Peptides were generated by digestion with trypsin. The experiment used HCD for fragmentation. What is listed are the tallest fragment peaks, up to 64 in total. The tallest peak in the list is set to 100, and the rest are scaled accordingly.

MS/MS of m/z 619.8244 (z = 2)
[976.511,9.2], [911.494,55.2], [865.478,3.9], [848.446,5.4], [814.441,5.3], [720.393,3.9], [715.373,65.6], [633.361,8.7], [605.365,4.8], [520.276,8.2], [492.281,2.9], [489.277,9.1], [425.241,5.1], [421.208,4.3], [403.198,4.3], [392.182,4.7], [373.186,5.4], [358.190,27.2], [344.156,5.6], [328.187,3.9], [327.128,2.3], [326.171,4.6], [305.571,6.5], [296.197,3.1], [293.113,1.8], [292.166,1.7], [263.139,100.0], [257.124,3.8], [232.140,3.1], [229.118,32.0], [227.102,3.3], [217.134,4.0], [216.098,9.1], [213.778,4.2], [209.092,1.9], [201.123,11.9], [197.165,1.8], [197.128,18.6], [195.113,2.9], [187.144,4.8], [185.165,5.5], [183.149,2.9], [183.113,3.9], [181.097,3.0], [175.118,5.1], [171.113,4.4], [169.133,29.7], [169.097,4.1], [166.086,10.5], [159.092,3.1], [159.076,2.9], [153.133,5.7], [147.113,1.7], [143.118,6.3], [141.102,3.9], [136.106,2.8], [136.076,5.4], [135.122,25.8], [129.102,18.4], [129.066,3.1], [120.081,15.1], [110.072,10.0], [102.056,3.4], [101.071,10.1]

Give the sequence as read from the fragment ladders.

The neutral mass of the precursor (m/z 619.8244, 2+) is 1237.634 Da.

b series (read from the N-terminus; start 1.007, a proton):
b2 292.166: +291.159 = maybe K + Y; order not shown
b3 421.208: +129.042 = E
b4 520.276: +99.068 = V
b5 633.361: +113.085 = L/I
b6 720.393: +87.032 = S
b7 848.446: +128.053 = Q
b8 976.511: +128.065 = Q
From the last b ion to the whole peptide (MH+, less water): 244.12 = maybe F + P, or L/I + M; order not shown

Result: [gap 291.159]EVLSQQ[gap 244.12], incomplete where a mass is shown. Any L could be I.

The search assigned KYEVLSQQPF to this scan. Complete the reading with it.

291.159 Da is KY, whose residues add up to 291.158.
244.12 Da is PF, whose residues add up to 244.121.
Total: 1237.634 Da calculated, 1237.634 Da from the precursor.

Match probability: 99%
Fragment matches: 101.07 Q immonium | 102.06 E immonium | 120.08 F immonium | 136.08 Y immonium | 166.09 y1 | 263.14 y2 | 292.17 b2 | 344.16 int. SQQ | 373.19 y3-18 | 392.18 int. YEV | 403.20 b3-18 | 421.21 b3 | 492.28 a4 | 520.28 b4 | 605.37 a5 | 633.36 b5 | 720.39 b6 | 848.45 b7 | 976.51 b8